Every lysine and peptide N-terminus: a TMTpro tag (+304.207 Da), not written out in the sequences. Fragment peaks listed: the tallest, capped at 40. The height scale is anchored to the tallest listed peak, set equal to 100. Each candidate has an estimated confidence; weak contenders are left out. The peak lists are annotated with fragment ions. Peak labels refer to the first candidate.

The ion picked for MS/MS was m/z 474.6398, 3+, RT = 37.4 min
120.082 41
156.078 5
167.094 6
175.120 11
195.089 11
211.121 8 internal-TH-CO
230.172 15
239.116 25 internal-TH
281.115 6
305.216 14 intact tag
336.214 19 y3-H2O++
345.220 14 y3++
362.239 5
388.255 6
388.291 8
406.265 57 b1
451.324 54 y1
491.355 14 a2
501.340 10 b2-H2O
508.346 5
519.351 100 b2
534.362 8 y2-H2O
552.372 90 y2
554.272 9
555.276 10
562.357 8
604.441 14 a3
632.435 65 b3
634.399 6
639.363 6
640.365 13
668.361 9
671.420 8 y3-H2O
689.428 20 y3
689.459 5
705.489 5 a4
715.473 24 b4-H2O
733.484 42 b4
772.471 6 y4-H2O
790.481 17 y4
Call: TLITHTK (prob. 0.99)
Modifications: only the fixed ones | Molecular formula: C52[13C]14H114N12[15N]4O17 | Cleavages seen: 6 of 6 | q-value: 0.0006 | Source protein: Beta-glucuronidase (Gusb, P12265) | Location: 461-467 | Precursor neutral mass: 1420.898 Da

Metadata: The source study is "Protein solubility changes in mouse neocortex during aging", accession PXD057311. Organism of origin: Mus musculus. The protease here was trypsin. The spectra come from Orbitrap Exploris 480, and fragmentation was by HCD.